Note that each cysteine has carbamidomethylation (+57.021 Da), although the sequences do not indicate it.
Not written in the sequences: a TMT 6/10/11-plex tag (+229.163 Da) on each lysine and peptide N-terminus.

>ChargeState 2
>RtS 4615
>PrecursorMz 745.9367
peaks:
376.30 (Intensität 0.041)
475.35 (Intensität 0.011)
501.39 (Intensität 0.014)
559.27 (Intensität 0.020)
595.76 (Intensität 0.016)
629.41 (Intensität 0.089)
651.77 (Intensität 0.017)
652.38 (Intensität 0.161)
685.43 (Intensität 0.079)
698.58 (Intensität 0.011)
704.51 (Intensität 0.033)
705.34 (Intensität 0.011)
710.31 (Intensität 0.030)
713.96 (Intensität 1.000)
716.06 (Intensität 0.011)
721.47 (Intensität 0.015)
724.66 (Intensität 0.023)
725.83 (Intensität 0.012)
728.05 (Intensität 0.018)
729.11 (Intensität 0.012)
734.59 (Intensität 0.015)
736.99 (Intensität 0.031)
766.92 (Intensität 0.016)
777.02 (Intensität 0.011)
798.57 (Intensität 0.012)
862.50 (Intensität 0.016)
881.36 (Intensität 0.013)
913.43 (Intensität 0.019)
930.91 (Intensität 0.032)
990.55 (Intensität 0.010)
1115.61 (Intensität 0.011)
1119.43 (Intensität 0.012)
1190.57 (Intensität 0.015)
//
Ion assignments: 376.30 y1 +K, 652.38 y3 +M[+15.9949]E, 629.41 b4, 1115.61 b8, 724.66 b5-H2O, 736.99 p-H2O++, 725.83 b5-H2O 13C
Leading candidate: ASLQLPM[+15.9949]EK
Reliability: 0.99
Could also be: none in contention
Mods: oxidation on M7; Chemical formula: C60[13C]8H117N13[15N]2O19S; Precursor error: +0.6 ppm; Cleavages seen: 3 of 8; Source protein: Transformation/transcription domain-associated protein (TRRAP, Q9Y4A5); Protein's organism: Homo sapiens; Neutral mass: 1489.859 Da

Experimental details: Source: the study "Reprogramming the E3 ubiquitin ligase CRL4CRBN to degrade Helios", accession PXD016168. Sample species: Homo sapiens. Sample conditions: run type: fraction series; strain: Jurkat; material: cells; health: T-cell acute lymphoblastic leukemia cell line; time: 4 hours; tmt channels: vehicle (DMSO) x3, ALV1 1 µM, ALV2 1 µM; fraction: 2. The digest was prepared with trypsin. Recorded with CID fragmentation (instrument: Orbitrap Fusion Lumos). MS2 resolution: low (0.5 m/z tolerance).